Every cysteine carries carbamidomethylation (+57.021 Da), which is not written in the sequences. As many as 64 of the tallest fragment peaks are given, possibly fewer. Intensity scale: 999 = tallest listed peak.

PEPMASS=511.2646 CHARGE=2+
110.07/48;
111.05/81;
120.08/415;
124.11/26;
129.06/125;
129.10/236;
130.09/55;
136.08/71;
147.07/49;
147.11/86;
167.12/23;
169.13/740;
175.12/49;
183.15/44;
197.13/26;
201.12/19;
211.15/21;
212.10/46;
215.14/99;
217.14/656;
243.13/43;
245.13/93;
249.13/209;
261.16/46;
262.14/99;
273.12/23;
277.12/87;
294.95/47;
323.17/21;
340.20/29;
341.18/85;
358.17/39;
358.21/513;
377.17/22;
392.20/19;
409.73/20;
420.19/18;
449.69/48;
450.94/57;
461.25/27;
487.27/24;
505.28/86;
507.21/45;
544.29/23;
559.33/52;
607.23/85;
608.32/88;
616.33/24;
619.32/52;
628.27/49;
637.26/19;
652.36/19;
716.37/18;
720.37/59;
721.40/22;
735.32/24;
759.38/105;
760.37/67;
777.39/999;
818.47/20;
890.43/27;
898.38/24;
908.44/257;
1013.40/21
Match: LMGTNFPNK (near certain, 99%)
Molecular formula: C45H72N12O13S
Mass error: +8.2 ppm
Backbone bonds with an ion: 8 of 8
From protein: Mitochondrial intermediate peptidase (MIPEP, Q99797)
Observed mass: 1020.515 Da
Order taken from the database: none
Peak identities:
y1+ 147.11
y2+ 261.16
y3+ 358.21
y4+ 505.28
y5+ 619.32
y6+ 720.37
y7+ 777.39
y8+ 908.44
b2+ 245.13
y1-H2O+ 129.10
y1-NH3+ 130.09
y3-H2O+ 340.20
y3-NH3+ 341.18
y4-H2O+ 487.27
y7-H2O+ 759.38
y7-NH3+ 760.37
y8-H2O+ 890.43
a2+ 217.14
internal PN 212.10
internal GTN 273.12
internal GTNF 420.19
Imm-F 120.08

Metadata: Species: Homo sapiens. Tandem mass spectra were obtained by HCD.